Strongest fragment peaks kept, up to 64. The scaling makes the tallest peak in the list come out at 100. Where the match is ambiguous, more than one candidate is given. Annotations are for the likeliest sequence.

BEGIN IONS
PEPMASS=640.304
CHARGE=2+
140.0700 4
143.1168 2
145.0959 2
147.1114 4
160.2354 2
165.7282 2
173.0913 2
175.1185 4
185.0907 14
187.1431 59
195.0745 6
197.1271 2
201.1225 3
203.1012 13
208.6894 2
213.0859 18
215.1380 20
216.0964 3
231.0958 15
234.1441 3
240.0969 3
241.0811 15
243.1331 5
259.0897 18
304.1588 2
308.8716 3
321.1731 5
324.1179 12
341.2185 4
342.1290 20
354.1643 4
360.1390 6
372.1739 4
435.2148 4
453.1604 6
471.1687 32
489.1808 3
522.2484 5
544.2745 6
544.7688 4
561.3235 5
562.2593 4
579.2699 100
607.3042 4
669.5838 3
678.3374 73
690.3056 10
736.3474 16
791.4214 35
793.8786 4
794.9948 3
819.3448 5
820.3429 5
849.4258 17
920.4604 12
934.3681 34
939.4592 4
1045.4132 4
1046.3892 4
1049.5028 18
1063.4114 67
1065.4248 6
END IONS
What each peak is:
- y1, 147.1114
- y2, 234.1441
- y3, 321.1731
- y4, 435.2148
- y5, 522.2484
- y6, 579.2699
- y7, 678.3374
- y8, 791.4214
- y9, 920.4604
- y10, 1049.5028
- b2, 231.0958
- b3, 360.1390
- b4, 489.1808
- b2-H2O, 213.0859
- b3-H2O, 342.1290
- b4-H2O, 471.1687
- a2, 203.1012
- int. EL-CO, 215.1380
- int. EE-H2O, 241.0811
- int. EL, 243.1331
- int. EE, 259.0897
- int. EEL-H2O, 354.1643
- int. EEL, 372.1739
Possible peptides:
  ETEELVGSNSSK 0.99
Modified residues: none
Calculated monoisotopic mass: 1278.5939 Da
Intensity explained: 56%
Observed mass: 1278.593 Da
Residues whose order the peaks leave open: E1-T2

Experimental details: The sample material stems from Homo sapiens. Recorded for this sample: strain: HCT116; material: cells; treatment: doxorubicin and biotin; dose: doxorubicin 1 µM; biotin 50 µM; time: 24 h; medium: McCoy's 5A with dialyzed FBS; extract: streptavidin enrichment of biotinylated proteins. Proteolysis: trypsin. The measurements were made on Q Exactive. Charge deconvolution was applied to those fragments whose charge was readable.